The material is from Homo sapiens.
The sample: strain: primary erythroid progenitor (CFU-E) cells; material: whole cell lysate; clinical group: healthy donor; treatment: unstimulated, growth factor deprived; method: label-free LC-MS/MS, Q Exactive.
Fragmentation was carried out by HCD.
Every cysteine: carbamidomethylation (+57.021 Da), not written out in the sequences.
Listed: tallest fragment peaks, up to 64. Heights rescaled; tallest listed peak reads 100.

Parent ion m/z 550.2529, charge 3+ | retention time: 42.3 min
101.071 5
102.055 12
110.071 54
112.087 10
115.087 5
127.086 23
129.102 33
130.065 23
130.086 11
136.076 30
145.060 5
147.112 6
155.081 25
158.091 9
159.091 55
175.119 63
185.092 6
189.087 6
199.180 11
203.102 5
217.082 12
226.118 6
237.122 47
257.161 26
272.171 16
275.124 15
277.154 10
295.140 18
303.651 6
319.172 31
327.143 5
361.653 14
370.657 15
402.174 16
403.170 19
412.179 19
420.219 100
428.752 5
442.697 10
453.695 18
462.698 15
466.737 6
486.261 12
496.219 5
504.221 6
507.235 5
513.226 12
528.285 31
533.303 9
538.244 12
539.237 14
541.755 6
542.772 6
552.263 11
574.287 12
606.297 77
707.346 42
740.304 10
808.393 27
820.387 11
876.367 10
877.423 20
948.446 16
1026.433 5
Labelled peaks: 175.119: y1 +R, 319.172: y3 +GS, 420.219: y4 +T, 606.297: y5 +W, 303.651: y5 2+, 707.346: y6 +T, 808.393: y7 +T, 402.174: b3 +TYH, 539.237: b4 +H, 327.143: b5 2+ +N, 740.304: b6 +S, 370.657: b6 2+, 158.091: y1-NH3, 295.140: y5-NH3 2+, 361.653: b6-H2O 2+, 412.179: b7-H2O 2+, 462.698: b8-H2O 2+, 1026.433: b9-NH3, 513.226: b9-H2O 2+, 237.122: a2, 145.060: internal GS, 185.092: internal TT-H2O, 189.087: internal ST, 203.102: internal TT, 275.124: internal HH, 110.071: H immonium, 112.087: R-NH3 immonium, 136.076: Y immonium, 159.091: W immonium
Leading candidate: TYHHNSTTTWTGSR
Certainty: 99%
PTMs: none; Formula: C70H101N23O24; Mass error: -1.3 ppm; Share of listed intensity explained: 61%; Cleavages seen: 10 of 13; Source protein: Mothers against decapentaplegic homolog 4 (SMAD4, Q13485); Precursor neutral mass: 1647.737 Da; Residues the ladder does not order: T1-H3, G12-S13